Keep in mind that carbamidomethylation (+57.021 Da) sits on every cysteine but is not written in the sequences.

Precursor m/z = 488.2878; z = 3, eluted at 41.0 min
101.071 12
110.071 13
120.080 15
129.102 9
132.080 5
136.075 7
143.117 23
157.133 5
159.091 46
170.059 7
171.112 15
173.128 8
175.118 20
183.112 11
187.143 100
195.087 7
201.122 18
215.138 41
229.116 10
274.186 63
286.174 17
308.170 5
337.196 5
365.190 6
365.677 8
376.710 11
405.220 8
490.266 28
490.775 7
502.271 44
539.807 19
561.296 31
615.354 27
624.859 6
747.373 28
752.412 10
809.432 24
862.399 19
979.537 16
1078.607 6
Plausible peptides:
#1 TLAVVGLGHIGAGAAR: 0.99
Mods: none | Theoretical neutral mass: 1461.8416 Da | Protein's organism: Phaeodactylum tricornutum | Measured neutral mass: 1461.842 Da | Stretches of unproven order: T1-L2, G6-L7, G11-A15
Explained peaks: 187.143: a(2), 502.271: y(6), 215.138: b(2), 615.354: y(7), 809.432: y(9), 143.117: internal AV-CO, 175.118: y(1), 539.807: y(12)²⁺, 286.174: b(3), 979.537: y(11), 171.112: internal AV, 110.071: imm H, 376.710: y(8)²⁺, 752.412: y(8), 405.220: y(9)²⁺, 195.087: internal GH, 365.190: internal GLGH, 624.859: y(14)²⁺, 1078.607: y(12), 308.170: internal LGH

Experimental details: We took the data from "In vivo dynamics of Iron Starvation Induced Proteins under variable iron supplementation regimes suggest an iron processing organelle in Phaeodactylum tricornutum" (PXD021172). The sample comes from Phaeodactylum tricornutum. Recorded for this sample: material: cells. Protein cleavage by trypsin. Data acquired on Q Exactive Plus.